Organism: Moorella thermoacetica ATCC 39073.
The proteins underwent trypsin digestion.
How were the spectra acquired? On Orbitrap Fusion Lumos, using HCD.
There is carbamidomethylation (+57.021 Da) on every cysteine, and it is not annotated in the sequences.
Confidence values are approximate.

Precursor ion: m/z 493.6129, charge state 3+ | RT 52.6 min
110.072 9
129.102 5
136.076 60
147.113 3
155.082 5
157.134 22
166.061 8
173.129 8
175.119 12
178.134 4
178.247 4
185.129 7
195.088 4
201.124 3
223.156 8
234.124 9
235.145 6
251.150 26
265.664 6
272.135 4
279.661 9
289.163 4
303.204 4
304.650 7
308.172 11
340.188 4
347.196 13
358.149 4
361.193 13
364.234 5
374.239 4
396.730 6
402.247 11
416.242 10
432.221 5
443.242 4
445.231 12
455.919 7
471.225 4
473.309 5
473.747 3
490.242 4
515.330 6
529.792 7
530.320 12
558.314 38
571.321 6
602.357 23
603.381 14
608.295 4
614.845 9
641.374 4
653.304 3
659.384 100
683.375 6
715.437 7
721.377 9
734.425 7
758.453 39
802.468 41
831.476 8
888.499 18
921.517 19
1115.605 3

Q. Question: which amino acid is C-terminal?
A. Arginine, written R.

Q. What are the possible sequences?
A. LHLGHYVGSLINR, 99%

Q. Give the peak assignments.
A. 175.119 -> y1 | 289.163 -> y2 | 402.247 -> y3 | 515.330 -> y4 | 602.357 -> y5 | 659.384 -> y6 | 758.453 -> y7 | 921.517 -> y8 | 529.792 -> y9^2 | 1115.605 -> y10 | 614.845 -> y11^2 | 683.375 -> y12^2 | 455.919 -> y12^3 | 251.150 -> b2 | 364.234 -> b3 | 558.314 -> b5 | 279.661 -> b5^2 | 721.377 -> b6 | 361.193 -> b6^2 | 272.135 -> y2-NH3 | 641.374 -> y6-H2O | 473.747 -> b9-H2O^2 | 223.156 -> a2 | 530.320 -> a5 | 173.129 -> SL-CO internal | 195.088 -> GH internal | 201.124 -> SL internal | 308.172 -> HLG internal | 358.149 -> GHY internal | 445.231 -> HLGH internal | 110.072 -> imm H | 136.076 -> imm Y
Likely co-fragmented peptide: ALSLEVAGVK [z=2] - 147.113 -> y1 | 185.129 -> b2 | 303.204 -> y3 | 374.239 -> y4 | 473.309 -> y5 | 715.437 -> y7 | 802.468 -> y8